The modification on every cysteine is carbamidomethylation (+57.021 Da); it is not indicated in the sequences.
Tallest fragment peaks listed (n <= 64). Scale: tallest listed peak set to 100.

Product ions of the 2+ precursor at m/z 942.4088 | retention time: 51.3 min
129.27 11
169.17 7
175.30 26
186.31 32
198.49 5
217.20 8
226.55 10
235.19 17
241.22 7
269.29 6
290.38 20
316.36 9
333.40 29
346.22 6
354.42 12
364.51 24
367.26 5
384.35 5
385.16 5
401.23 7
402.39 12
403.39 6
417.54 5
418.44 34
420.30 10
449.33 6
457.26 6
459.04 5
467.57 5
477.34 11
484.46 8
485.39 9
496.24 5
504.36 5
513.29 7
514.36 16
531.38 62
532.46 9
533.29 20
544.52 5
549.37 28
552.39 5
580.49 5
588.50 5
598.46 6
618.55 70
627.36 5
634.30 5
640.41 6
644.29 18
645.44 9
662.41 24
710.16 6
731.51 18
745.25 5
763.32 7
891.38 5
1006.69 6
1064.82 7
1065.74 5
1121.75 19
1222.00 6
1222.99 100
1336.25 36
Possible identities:
1. GQM[Oxidation]SEITDDCLSLQDR (0.99)
Modified residues: oxidation on M3
Molecular formula: C73H122N22O32S2
Monoisotopic mass: 1882.8037 Da
Error: -0.3 ppm
Share of listed intensity explained: 60%
Cleavages seen: 12 of 15
From protein: Gamma-crystallin B (Crygb, P04344)
Precursor neutral mass: 1882.803 Da
Order not fixed by the main ion series: G1-Q2, D9-C10, S12-L13
Assigned peaks:
169.17 → b2-NH3
175.30 → y1
186.31 → b2
290.38 → y2
316.36 → b3-NH3
333.40 → b3
402.39 → b4-H2O
418.44 → y3
420.30 → b4
514.36 → y4-NH3
531.38 → y4 or b5-H2O
549.37 → b5
618.55 → y5
644.29 → b6-H2O
662.41 → b6
731.51 → y6
1006.69 → y8
1121.75 → y9
1222.99 → y10

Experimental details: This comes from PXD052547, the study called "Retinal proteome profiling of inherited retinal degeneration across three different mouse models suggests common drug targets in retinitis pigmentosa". Organism of origin: Mus musculus. Recorded for this sample: material: retina; genotype: RhoP23H/WT heterozygous; health: retinitis pigmentosa model (autosomal dominant). Enzyme: trypsin. Mass spectrometer: Orbitrap Fusion Lumos. Fragmentation method: HCD. Low-resolution MS/MS; allow 0.5 m/z on fragment masses.